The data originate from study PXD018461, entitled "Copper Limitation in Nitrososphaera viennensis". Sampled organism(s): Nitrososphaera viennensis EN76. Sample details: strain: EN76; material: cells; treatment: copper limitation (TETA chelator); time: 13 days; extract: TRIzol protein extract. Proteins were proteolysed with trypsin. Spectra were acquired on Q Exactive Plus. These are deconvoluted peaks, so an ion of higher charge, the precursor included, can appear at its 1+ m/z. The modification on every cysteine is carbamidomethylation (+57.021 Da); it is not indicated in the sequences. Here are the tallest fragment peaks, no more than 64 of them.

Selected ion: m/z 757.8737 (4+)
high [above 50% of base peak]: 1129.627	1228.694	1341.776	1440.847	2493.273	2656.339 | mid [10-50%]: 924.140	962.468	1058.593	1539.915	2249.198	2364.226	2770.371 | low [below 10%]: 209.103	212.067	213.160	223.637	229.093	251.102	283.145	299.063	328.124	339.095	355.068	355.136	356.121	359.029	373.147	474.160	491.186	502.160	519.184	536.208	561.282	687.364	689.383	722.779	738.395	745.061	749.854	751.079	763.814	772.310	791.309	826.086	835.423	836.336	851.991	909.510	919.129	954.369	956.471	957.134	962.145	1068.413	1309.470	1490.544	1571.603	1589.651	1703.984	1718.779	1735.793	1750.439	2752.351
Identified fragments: internal VL (213.160), internal NN (229.093), b4-H2O (355.136), b4-NH3 (356.121), b4 (373.147), b5-NH3 (519.184), b5 (536.208), y5 (561.282), y6 (689.383), y16²⁺ (851.991), y17²⁺ (909.510), y25³⁺ (924.140), y26³⁺ (962.145), y10 (1058.593), y11 (1129.627), y12 (1228.694), b12-NH3 (1309.470), y13 (1341.776), y14 (1440.847), y15 (1539.915), b14-NH3 (1571.603), y21 (2249.198), y22 (2364.226), y23 (2493.273), y24 (2656.339), y25-H2O (2752.351), y25 (2770.371)
Sequence: GSNNYEDMRGSDYVVLVAGVGRKPGMTR (confidence 0.99)
Chemical formula: C127H206N40O42S2
Calculated mass: 3027.4655 Da
Mass error: +0.1 ppm
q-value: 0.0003
Species: Nitrososphaera viennensis
Precursor neutral mass: 3027.466 Da